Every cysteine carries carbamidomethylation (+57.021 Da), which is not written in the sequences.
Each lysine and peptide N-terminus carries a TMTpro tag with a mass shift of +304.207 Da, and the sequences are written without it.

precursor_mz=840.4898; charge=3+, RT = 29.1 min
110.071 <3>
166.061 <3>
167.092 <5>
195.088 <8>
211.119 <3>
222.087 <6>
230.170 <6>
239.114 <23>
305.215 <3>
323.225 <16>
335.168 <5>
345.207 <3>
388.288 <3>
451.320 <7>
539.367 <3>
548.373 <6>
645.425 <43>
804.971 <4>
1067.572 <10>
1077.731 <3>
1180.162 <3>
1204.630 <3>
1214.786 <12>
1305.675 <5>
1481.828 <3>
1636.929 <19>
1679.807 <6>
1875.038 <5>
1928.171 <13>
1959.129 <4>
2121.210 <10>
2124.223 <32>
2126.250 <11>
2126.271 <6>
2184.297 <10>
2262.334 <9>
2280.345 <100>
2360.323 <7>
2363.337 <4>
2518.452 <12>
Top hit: THPGPTPTPDHKPPK
Assignment confidence: 90%
Modifications: only the fixed ones
Molecular formula: C96[13C]21H186N24[15N]6O30
Calculated mass: 2518.4478 Da
Error: -0.1 ppm
Share of listed intensity explained: 21%
Backbone bonds with an ion: 5 of 14
Protein match: SRC kinase signaling inhibitor 1 (Srcin1, Q9QXY2)
Residues: 988-1002
Order taken from the database: T1-D10
Fragment annotation:
110.071: Imm-H
305.215: intact tag
451.320: y1
539.367: y4 2+
548.373: y2
645.425: y3
1077.731: y4
1214.786: y5
1305.675: b10
1875.038: b12
1959.129: y13-H2O

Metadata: The sample was taken from Rattus norvegicus. The protease here was trypsin. Acquired on Q Exactive HF.